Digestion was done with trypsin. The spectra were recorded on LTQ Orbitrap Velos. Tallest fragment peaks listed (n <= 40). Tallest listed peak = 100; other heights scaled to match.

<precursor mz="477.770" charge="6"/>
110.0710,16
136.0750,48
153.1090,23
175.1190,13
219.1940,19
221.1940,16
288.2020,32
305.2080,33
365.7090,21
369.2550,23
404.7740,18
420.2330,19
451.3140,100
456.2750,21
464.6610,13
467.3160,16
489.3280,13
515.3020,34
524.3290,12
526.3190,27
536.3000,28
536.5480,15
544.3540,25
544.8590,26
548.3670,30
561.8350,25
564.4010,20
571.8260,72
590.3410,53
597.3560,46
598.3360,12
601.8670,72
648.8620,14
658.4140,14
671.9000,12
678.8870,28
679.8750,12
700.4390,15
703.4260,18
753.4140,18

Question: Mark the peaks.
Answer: 451.31 y1, 548.37 y2, 515.30 y7^2, 679.88 y10^2, 753.41 y11^2, 369.26 b1^2, 404.77 b2^2, 526.32 b4^2, 561.84 b5^2, 597.36 b6^2, 678.89 b7^2, 110.07 Imm-H, 136.08 Imm-Y, 305.21 intact tag

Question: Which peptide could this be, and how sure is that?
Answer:
* [iTRAQ8plex]-K[iTRAQ8plex]AQDAAYFDTLGTVHSPK[iTRAQ8plex] (0.99)

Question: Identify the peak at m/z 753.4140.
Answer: The signal at m/z 753.4140 corresponds to y11^2, namely the last 11 residues (FDTLGTVHSPK), charge 2+.

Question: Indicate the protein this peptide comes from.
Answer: Carbonic anhydrase (CA, Q945G8), residues 74 to 91; number of other genes with the same peptide: 1.

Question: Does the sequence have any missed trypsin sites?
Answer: 1, C-terminal to K1.